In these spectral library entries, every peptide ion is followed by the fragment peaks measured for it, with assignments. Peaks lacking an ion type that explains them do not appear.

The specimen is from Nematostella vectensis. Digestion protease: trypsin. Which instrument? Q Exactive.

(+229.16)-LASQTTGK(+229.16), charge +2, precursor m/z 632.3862
230.169 100 "cleaved tag"
315.258 22 "a1"
343.253 40 "b1"
376.274 16 "y1"
386.295 5 "a2"
414.290 23 "b2"
433.296 17 "y2"
473.327 4 "a3"
501.322 13 "b3"
534.343 18 "y3"
601.382 6 "a4"
617.379 2 "y4-H2O"
629.379 14 "b4"
635.390 21 "y4"
702.434 3 "a5"
730.428 11 "b5"
746.420 3 "y5-NH3"
763.448 7 "y5"
803.478 2 "a6"
813.457 2 "b6-H2O"
831.474 6 "b6"
850.479 24 "y6"
888.500 4 "b7"
903.504 3 "y7-H2O"
921.517 35 "y7"
Match probability: 0.99

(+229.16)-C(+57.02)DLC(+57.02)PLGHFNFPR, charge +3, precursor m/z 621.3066
110.071 100 "immonium H"
112.087 4 "immonium R-NH3"
120.081 9 "immonium F"
133.043 82 "immonium C(cam)"
158.092 4 "y1-NH3"
167.093 15 "int(GH-CO)"
175.118 19 "y1"
183.149 25 "int(PL-CO)"
195.087 22 "int(GH)"
211.143 4 "int(PL)"
230.169 13 "cleaved tag"
255.144 23 "y2-NH3"
257.139 6 "int(HF-CO)"
262.117 6 "int(FN)"
268.165 4 "int(PLG)"
272.171 20 "y2"
285.133 5 "int(HF)"
342.155 5 "int(GHF)"
362.204 3 "a1"
390.199 8 "b1"
402.212 5 "y3-NH3"
419.238 8 "y3"
456.198 5 "int(GHFN)"
505.226 99 "b2"
516.254 5 "y4-NH3"
546.244 3 "int(HFNF)"
590.315 14 "a3"
618.309 75 "b3"
680.349 48 "y5"
750.345 25 "a4"
778.340 70 "b4"
817.408 33 "y6"
874.428 60 "y7"
960.480 5 "a6"
987.512 14 "y8"
988.484 9 "b6"
1045.496 13 "b7"
1084.565 30 "y9"
1154.560 5 "a8"
1182.556 3 "b8"
Match probability: 0.99

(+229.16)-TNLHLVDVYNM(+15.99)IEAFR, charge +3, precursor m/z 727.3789
102.054 1 "immonium E"
110.070 95 "immonium H"
120.079 5 "immonium F"
136.074 8 "immonium Y"
158.091 2 "y1-NH3"
175.117 13 "y1"
185.162 3 "int(LV-CO)"
213.157 2 "int(LV)"
223.153 2 "int(LH-CO)"
230.167 10 "cleaved tag"
251.147 2 "int(LH)"
262.082 1 "int(NM(+15.99))"
278.110 1 "int(YN)"
305.157 2 "y2-NH3"
322.182 2 "y2"
328.182 3 "int(LVD)"
393.220 8 "y3"
445.255 14 "b2"
465.239 2 "int(HLVD)"
522.261 6 "y4"
530.343 13 "a3"
558.338 62 "b3"
635.343 6 "y5"
642.853 1 "b9++"
667.401 41 "a4"
695.395 100 "b4"
718.379 5 "y6-CH4SO"
780.483 4 "a5"
782.380 2 "y6"
808.478 28 "b5"
832.421 12 "y7-CH4SO"
879.551 3 "a6"
896.416 3 "y7"
907.545 7 "b6"
995.482 17 "y8-CH4SO"
1022.572 54 "b7"
1059.481 4 "y8"
1093.641 3 "a8"
1094.550 10 "y9-CH4SO"
1121.637 5 "b8"
1158.547 2 "y9"
1209.575 18 "y10-CH4SO"
1273.575 4 "y10"
1308.642 13 "y11-CH4SO"
1372.636 2 "y11"
1398.741 3 "b10"
1421.720 3 "y12-CH4SO"
Match probability: 0.99